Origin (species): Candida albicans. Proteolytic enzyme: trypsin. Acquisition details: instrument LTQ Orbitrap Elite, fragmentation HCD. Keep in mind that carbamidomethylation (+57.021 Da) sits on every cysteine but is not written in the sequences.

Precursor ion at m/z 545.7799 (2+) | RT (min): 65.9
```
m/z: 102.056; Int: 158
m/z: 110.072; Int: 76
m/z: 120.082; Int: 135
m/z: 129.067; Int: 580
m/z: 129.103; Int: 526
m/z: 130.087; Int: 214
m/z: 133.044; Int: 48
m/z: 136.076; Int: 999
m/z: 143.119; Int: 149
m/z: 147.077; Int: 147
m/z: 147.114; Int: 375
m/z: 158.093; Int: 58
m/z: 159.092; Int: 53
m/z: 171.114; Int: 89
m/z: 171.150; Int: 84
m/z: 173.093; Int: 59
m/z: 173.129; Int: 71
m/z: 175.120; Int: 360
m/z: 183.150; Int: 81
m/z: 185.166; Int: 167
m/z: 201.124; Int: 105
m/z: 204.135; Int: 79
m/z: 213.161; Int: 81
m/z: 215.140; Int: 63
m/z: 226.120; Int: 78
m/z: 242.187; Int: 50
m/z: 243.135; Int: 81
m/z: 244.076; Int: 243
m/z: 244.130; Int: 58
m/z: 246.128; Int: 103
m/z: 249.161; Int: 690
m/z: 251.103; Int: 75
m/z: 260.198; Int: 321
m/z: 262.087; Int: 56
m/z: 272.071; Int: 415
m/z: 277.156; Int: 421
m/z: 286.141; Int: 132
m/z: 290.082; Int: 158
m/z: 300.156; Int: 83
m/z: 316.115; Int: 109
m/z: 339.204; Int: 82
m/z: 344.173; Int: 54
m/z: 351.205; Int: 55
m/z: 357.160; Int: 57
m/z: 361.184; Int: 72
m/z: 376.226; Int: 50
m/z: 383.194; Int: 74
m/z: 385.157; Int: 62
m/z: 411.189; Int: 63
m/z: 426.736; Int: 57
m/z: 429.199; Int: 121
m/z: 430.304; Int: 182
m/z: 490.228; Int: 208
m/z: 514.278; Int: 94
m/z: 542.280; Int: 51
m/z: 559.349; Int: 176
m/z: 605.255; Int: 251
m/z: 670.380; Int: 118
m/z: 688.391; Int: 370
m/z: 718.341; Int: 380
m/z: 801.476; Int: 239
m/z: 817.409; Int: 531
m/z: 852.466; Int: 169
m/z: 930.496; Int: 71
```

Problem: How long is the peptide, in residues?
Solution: A total of 9 residues.

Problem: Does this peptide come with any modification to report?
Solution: Nope.

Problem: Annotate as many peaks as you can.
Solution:
102.056: a1
129.103: y1-H2O
130.087: y1-NH3
133.044: imm C(cam)
147.114: y1
242.187: y2-H2O
260.198: y2
262.087: a2
272.071: b2-H2O
290.082: b2
300.156: internal EGL
316.115: internal EEG
385.157: b3-H2O
429.199: internal IEEG
430.304: y4
559.349: y5
670.380: y6-H2O
688.391: y6
801.476: y7

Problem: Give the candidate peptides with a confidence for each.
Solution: ECIEEGLLK
Confidence: near certain, 99%

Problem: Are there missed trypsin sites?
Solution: It has none.